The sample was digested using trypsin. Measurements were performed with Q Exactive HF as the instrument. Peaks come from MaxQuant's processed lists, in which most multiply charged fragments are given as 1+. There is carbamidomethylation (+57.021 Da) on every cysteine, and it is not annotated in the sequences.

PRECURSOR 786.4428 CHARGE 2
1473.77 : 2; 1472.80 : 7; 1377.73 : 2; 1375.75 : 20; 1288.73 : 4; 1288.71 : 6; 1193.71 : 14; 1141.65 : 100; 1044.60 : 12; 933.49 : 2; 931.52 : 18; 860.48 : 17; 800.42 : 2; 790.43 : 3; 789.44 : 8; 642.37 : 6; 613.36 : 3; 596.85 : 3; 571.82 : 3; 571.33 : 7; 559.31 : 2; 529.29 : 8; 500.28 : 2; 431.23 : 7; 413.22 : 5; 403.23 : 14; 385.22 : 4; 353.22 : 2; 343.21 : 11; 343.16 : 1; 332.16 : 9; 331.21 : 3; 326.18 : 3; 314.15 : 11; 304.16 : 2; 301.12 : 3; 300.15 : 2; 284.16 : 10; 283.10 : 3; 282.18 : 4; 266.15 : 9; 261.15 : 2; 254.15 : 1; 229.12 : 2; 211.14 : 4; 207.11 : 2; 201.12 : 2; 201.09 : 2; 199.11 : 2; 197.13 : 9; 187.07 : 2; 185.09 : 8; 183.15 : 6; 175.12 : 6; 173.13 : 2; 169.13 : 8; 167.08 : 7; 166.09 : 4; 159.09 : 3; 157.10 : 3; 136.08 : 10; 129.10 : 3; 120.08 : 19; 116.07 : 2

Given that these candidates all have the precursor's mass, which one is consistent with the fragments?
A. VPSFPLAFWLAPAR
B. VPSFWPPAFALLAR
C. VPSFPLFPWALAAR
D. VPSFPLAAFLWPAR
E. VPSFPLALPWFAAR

The answer is D.

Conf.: 99%
Marked peaks: y_1+ +R at 175.12 | y_3+ +PA at 343.21 | y_4+ +W at 529.29 | y_5+ +L at 642.37 | y_6+ +F at 789.44 | y_7+ +A at 860.48 | y_8+ +A at 931.52 | y_9+ +L at 1044.60 | y_10+ +P at 1141.65 | y_10++ at 571.33 | y_11+ +F at 1288.71 | y_12+ +S at 1375.75 | y_13+ +P at 1472.80 | b_2+ +VP at 197.13 | b_3+ +S at 284.16 | b_4+ +F at 431.23 | y_3-NH3+ at 326.18 | b_3-H2O+ at 266.15 | b_4-H2O+ at 413.22 | a_2+ at 169.13 | a_4+ at 403.23 | int(PS-CO) at 157.10 | int(PS-H2O) at 167.08 | int(PL-CO) at 183.15 | int(PS) at 185.09 | int(PL) at 211.14 | int(PLA) at 282.18 | int(PSF-H2O) at 314.15 | int(PSF) at 332.16 | int(PLAA) at 353.22 | imm(F) at 120.08 | imm(W) at 159.09